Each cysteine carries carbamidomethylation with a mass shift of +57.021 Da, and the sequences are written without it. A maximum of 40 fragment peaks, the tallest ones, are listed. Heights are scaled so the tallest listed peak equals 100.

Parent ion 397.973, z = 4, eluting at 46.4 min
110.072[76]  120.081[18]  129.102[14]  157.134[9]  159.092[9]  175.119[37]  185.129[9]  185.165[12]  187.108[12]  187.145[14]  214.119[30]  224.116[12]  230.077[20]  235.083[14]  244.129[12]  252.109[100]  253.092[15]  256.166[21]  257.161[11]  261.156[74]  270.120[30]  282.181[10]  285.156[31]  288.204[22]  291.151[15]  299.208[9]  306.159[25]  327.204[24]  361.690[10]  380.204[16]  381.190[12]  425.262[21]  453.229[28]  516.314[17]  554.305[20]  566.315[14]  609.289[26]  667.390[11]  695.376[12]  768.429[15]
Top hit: WREHLVTLEHLR - 0.99
Chemical formula: C72H113N23O18; Backbone bonds with an ion: 7 of 11; Source protein: Protein translocase subunit SecA (secA, A1B592); Protein positions: 769-780; Measured neutral mass: 1587.863 Da
Assignments:
110.072,immonium H
159.092,immonium W
175.119,y1+
288.204,y2+
361.690,b5++
425.262,y3+
554.305,y4+
609.289,b4+
667.390,y5+

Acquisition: Source organism: Paracoccus denitrificans PD1222. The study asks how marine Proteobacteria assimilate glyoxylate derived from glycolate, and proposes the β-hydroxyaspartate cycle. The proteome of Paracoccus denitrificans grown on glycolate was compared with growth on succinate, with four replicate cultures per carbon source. Sample details: strain: PD1222; material: cells; time: mid-exponential phase; extract: SDS lysate, tryptic peptides (SP3). Proteins were cut into peptides with trypsin. Source instrument: Q Exactive.